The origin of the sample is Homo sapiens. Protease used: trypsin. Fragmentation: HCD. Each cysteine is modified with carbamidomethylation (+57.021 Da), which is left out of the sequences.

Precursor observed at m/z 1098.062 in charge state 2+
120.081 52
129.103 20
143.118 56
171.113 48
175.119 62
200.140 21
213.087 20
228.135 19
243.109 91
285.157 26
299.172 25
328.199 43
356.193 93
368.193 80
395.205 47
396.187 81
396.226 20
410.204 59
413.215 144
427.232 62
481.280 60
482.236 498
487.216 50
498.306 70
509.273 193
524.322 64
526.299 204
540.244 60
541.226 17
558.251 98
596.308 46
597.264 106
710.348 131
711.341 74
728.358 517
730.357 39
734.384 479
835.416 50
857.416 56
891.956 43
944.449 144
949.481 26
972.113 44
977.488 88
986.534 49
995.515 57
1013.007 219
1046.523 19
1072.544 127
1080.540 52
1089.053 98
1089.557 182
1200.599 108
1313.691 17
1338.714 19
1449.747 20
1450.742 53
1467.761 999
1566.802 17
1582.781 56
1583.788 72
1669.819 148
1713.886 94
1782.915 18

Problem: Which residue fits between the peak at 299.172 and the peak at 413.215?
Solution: Subtraction gives 114.043, which matches the residue mass of asparagine (N) (114.043).

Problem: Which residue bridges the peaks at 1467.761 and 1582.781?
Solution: Subtraction gives 115.020, which matches the residue mass of aspartate (D) (115.027).

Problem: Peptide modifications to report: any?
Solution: Negative.

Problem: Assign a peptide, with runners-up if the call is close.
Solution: AVAGNISDPGLQKSFLDSGYR (prob. 99%)

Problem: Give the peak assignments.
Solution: {"y1+": 175.119, "y3+": 395.205, "y4+": 482.236, "y5+": 597.264, "y6+": 710.348, "y7+": 857.416, "y8+": 944.449, "y9+": 1072.544, "y10+": 1200.599, "y11+": 1313.691, "y13+": 1467.761, "y13++": 734.384, "y14+": 1582.781, "y15+": 1669.819, "y15++": 835.416, "y16+": 1782.915, "y16++": 891.956, "y18++": 977.488, "y19++": 1013.007, "b2+": 171.113, "b4+": 299.172, "b5+": 413.215, "b6+": 526.299, "b8+": 728.358, "b11+": 995.515, "b14+": 1338.714, "b17+": 1713.886, "y13-H2O+": 1449.747, "y13-NH3+": 1450.742, "b5-NH3+": 396.187, "b6-NH3+": 509.273, "b7-NH3+": 596.308, "a2+": 143.118, "a6+": 498.306, "precursor-H2O++": 1089.053, "NI-CO internal": 200.140, "DP internal": 213.087, "NI internal": 228.135, "AGN internal": 243.109, "GNI internal": 285.157, "AGNI internal": 356.193, "PGLQ internal": 396.226, "PGLQK internal": 524.322, "immonium F": 120.081, "precursor-H2O++ isotope": 1089.557, "y14+ isotope": 1583.788}